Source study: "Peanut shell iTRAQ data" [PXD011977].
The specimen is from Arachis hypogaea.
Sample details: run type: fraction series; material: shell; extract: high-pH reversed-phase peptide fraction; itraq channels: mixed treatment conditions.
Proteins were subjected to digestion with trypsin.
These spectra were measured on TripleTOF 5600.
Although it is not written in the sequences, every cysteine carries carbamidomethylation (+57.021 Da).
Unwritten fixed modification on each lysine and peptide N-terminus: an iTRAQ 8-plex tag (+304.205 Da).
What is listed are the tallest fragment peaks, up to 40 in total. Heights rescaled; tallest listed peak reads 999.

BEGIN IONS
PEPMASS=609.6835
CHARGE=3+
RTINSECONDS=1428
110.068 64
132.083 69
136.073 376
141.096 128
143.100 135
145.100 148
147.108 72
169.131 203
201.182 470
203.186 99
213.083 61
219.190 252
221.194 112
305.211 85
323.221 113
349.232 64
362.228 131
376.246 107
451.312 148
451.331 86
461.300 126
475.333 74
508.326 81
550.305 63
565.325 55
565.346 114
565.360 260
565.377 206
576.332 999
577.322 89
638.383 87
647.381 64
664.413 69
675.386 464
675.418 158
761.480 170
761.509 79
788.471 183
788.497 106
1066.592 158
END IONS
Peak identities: [(451.312, "y1 +K"), (565.360, "y3 +GG"), (664.413, "y4 +V"), (761.480, "y5 +P"), (362.228, "b1 +G"), (461.300, "b2 +V"), (576.332, "b3 +D"), (675.386, "b4 +V"), (788.471, "b5 +L"), (1066.592, "b7 +YD"), (136.073, "imm(Y)"), (305.211, "whole tag")]
Rank 1: GVDVLYDPVGGK
Confidence in the match: almost certain, 99%
Mods: only the fixed ones; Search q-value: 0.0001